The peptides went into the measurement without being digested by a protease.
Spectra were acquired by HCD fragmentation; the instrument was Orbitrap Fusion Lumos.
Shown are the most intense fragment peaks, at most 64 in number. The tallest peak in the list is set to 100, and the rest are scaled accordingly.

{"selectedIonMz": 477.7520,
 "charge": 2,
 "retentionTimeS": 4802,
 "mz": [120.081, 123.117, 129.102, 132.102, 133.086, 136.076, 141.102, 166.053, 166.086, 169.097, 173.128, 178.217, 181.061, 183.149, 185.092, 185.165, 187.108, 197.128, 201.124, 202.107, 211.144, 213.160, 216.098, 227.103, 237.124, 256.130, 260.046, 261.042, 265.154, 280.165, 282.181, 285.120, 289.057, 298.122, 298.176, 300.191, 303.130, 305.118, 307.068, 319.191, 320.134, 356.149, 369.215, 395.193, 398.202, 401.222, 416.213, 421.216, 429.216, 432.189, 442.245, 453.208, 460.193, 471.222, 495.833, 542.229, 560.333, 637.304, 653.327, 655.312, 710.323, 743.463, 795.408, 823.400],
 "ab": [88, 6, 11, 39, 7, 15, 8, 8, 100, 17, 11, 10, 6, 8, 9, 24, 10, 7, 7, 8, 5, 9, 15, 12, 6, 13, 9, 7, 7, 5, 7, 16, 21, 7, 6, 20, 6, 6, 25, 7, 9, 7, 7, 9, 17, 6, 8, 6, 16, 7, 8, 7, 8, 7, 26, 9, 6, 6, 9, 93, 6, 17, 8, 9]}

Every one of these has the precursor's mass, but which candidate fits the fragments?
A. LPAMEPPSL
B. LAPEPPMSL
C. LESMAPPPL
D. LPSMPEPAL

Chosen: D (LPSMPEPAL).

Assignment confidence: fairly confident, 95%
Peak identities: 132.102 y1, 183.149 a2, 211.144 b2, 280.165 b3-H2O, 282.181 y3-H2O, 298.176 b3, 300.191 y3, 395.193 internal PEPA, 401.222 a4, 429.216 b4, 542.229 internal PSMPE, 637.304 b6-H2O, 655.312 b6, 795.408 a8, 823.400 b8